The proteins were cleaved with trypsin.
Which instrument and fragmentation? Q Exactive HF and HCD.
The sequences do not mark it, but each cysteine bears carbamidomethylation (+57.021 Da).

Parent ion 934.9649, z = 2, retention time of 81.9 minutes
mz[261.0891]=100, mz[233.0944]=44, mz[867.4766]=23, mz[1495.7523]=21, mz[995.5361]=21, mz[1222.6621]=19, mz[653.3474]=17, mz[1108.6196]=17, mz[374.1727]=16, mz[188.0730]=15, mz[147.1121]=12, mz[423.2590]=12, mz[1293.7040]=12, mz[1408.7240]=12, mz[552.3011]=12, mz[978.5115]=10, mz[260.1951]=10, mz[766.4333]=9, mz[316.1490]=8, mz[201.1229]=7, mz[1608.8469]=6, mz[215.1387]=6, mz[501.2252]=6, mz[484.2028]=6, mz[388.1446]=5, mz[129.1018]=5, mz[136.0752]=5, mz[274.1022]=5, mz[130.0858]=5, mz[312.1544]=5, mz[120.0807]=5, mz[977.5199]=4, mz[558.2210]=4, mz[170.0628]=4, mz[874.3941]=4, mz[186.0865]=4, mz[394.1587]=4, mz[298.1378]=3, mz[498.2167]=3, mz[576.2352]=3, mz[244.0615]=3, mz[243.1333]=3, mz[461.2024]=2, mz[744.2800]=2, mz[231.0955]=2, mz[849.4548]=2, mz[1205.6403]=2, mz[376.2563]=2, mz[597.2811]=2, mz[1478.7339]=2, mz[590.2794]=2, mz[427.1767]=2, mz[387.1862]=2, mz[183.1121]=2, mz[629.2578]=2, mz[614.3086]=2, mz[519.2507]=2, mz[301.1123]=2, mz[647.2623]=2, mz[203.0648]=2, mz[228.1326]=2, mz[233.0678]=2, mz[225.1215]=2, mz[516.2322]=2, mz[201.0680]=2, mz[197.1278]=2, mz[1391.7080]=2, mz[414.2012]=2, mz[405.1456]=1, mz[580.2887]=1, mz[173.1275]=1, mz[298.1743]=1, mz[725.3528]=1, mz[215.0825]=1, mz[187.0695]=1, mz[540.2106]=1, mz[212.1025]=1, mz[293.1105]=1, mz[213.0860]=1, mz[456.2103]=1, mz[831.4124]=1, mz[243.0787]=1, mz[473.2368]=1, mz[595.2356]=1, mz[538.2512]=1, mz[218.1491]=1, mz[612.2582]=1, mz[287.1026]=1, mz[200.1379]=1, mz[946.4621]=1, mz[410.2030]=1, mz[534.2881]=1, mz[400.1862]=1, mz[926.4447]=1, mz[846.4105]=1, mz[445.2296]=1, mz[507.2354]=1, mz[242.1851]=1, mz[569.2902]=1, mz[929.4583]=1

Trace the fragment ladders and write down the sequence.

The neutral mass of the precursor (m/z 934.9649, 2+) is 1867.915 Da.

y ladder as read from the C-terminus, with water plus a proton (19.018) as the base:
y1 147.1121: +128.0943 = K
y2 260.1951: +113.0830 = L/I
y3 423.2590: +163.0639 = Y
y4 552.3011: +129.0421 = E
y5 653.3474: +101.0463 = T
y6 766.4333: +113.0859 = L/I
y7 867.4766: +101.0433 = T
y8 995.5361: +128.0595 = Q
y9 1108.6196: +113.0835 = L/I
y10 1222.6621: +114.0425 = N
y11 1293.7040: +71.0419 = A
y12 1408.7240: +115.0200 = D
y13 1495.7523: +87.0283 = S
y14 1608.8469: +113.0946 = L/I
Subtracting the last y ion from MH+: 260.08 = a gap, perhaps E + M

Reading the b ions from the N-terminus, with a proton (1.007) as the start:
b2 261.0891: +260.0818 = a gap, perhaps E + M
b3 374.1727: +113.0836 = L/I
b4 461.2024: +87.0297 = S
b5 576.2352: +115.0328 = D
b6 647.2623: +71.0271 = A
b8 874.3941: +227.1318 = a gap, perhaps A + R, or L/I + N, or Q + V

Reading, N- to C-terminus: {260.0818}LSDANLQTLTEYLK (unresolved stretches are given as masses). Read L as L or I.

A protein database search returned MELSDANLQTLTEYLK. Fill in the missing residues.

- ME: calculated 260.083, observed 260.0818
Whole peptide: calculated 1867.924 Da, measured 1867.915.

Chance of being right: 0.99
Matched peaks:
147.1121 → y1
260.1951 → y2
423.2590 → y3
552.3011 → y4
653.3474 → y5
766.4333 → y6
867.4766 → y7
995.5361 → y8
1108.6196 → y9
1222.6621 → y10
1293.7040 → y11
1408.7240 → y12
1495.7523 → y13
1608.8469 → y14
261.0891 → b2
374.1727 → b3
461.2024 → b4
576.2352 → b5
647.2623 → b6
874.3941 → b8
129.1018 → y1-18
130.0858 → y1-17
242.1851 → y2-18
534.2881 → y4-18
977.5199 → y8-18
978.5115 → y8-17
1205.6403 → y10-17
1391.7080 → y12-17
1478.7339 → y13-17
243.0787 → b2-18
558.2210 → b5-18
629.2578 → b6-18
744.2800 → b7-17
233.0944 → a2
926.4447 → prec-17^2+
173.1275 → internal LS-28
183.1121 → internal LS-18
186.0865 → internal AN
187.0695 → internal DA
197.1278 → internal TL-18
200.1379 → internal NL-28
201.1229 → internal LS
203.0648 → internal SD
213.0860 → internal TE-18
215.1387 → internal TL
225.1215 → internal EL-18
228.1326 → internal NL
231.0955 → internal TE
243.1333 → internal EL
274.1022 → internal SDA
293.1105 → internal EY
298.1378 → internal LSD-18
301.1123 → internal DAN
316.1490 → internal LSD
387.1862 → internal LSDA
388.1446 → internal SDAN
394.1587 → internal TEY
445.2296 → internal TLTE
136.0752 → immonium Y